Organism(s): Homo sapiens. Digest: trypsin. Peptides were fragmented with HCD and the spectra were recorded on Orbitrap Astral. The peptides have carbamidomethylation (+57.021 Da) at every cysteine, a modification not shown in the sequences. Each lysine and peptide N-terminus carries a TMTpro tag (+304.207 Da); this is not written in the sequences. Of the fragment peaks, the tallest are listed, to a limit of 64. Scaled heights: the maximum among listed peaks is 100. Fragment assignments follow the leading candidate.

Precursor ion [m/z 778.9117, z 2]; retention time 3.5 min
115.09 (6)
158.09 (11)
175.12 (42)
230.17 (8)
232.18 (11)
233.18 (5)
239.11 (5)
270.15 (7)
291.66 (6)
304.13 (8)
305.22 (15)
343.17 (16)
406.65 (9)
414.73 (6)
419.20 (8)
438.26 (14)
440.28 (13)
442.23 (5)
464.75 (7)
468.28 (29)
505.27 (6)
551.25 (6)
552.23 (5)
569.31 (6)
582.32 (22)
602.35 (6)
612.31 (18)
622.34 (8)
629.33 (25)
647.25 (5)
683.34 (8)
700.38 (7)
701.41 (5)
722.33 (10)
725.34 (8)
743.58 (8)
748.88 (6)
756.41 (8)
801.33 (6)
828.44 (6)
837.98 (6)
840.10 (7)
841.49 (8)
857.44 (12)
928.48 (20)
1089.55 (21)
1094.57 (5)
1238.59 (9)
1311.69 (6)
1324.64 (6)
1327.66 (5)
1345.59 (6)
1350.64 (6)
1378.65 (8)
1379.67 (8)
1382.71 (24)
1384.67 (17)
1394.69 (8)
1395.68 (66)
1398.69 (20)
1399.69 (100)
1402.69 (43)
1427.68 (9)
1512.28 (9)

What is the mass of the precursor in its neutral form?
Taking the proton mass 1.00728 off the m/z and then multiplying by 2 gives 1555.809 Da.

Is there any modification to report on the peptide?
None.

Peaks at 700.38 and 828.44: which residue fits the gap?
gap=128.06; residue=glutamine (Q); residue mass=128.06

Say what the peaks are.
158.09 → y1-17
175.12 → y1
270.15 → internal PAT
305.22 → whole tag
343.17 → y3-17
440.28 → a1
468.28 → b1
582.32 → b2
612.31 → y6-17
629.33 → y6
683.34 → y7-17
700.38 → y7
701.41 → a3
828.44 → y8
857.44 → b4
928.48 → b5
1089.55 → y10
1311.69 → b9
1382.71 → b10

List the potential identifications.
YNFQAPATNAR
Assignment confidence: confident
Close rivals: n/a

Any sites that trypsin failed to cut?
None.